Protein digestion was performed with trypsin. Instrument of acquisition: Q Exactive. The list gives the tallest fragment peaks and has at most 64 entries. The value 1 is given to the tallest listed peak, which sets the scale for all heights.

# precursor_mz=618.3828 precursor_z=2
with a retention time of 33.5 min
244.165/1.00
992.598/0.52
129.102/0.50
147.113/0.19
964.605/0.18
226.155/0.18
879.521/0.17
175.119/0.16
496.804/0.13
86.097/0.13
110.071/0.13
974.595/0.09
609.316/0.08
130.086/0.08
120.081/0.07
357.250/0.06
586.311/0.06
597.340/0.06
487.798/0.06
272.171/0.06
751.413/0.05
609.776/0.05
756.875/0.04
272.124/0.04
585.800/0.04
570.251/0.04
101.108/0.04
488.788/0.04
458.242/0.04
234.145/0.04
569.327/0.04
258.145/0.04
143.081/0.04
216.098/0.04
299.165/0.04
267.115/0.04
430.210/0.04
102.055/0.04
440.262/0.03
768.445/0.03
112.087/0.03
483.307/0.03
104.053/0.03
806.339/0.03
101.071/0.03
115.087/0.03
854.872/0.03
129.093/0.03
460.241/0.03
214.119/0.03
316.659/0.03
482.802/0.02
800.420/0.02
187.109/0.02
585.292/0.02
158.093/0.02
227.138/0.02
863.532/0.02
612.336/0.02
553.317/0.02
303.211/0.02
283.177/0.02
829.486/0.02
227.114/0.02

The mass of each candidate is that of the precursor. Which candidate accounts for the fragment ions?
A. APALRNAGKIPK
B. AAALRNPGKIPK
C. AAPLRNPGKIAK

Answer: B
Matched ions (b and y): 8 for A, 12 for B and 2 for C.

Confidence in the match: 99%
Fragment ions: [(147.113, "y1"), (244.165, "y2"), (357.250, "y3"), (143.081, "b2"), (214.119, "b3"), (483.307, "b5"), (597.340, "b6"), (751.413, "b8"), (879.521, "b9"), (440.262, "b9++"), (992.598, "b10"), (496.804, "b10++"), (129.102, "y1-H2O"), (130.086, "y1-NH3"), (226.155, "y2-H2O"), (227.138, "y2-NH3"), (974.595, "b10-H2O"), (487.798, "b10-H2O++"), (115.087, "a2"), (964.605, "a10"), (283.177, "internal-PGK"), (86.097, "immonium L/I"), (101.108, "immonium K"), (112.087, "immonium R-NH3")]